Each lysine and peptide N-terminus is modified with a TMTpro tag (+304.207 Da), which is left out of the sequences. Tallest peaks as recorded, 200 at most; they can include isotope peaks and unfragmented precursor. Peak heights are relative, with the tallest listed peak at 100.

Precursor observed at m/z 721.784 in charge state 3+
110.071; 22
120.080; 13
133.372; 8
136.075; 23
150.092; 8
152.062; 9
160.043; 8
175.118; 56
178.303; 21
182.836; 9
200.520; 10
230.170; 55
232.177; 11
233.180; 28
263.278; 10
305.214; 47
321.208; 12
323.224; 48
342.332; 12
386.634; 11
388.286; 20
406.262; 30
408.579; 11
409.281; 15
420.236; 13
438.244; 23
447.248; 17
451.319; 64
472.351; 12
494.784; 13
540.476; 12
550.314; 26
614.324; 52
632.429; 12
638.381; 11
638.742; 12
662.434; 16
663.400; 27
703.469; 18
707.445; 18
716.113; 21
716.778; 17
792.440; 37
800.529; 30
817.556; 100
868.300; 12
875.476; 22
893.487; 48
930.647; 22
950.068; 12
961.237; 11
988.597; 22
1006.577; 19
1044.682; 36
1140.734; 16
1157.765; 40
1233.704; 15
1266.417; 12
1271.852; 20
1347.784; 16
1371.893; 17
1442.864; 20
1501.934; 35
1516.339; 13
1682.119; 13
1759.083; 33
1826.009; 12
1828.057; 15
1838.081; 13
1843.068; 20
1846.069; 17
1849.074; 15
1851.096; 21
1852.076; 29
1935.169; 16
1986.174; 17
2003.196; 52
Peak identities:
175.118: y1
817.556: y4
409.281: y4^2
930.647: y5
1044.682: y6
1157.765: y7
1371.893: y9
406.262: b1
550.314: b3
663.400: b4
792.440: b5
893.487: b6
1006.577: b7
1233.704: b9
800.529: y4-17
1140.734: y7-17
875.476: b6-18
305.214: intact tag
Sequence: TSGLETLLNIPIKR - secure, 99%
Calculated mass: 2162.3284 Da
Intensity explained: 35%
Backbone bonds with an ion: 10 of 13
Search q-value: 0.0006
Precursor neutral mass: 2162.330 Da
Residues whose order the peaks leave open: S2-G3, P11-K13

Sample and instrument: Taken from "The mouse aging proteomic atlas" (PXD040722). organism=Mus musculus. Sample details: strain: C57BL/6J; genotype: wild type; mixed in run: ages 6, 15, 24 and 30 months. Proteins were proteolysed with trypsin. For these measurements the instrument was Orbitrap Fusion Lumos.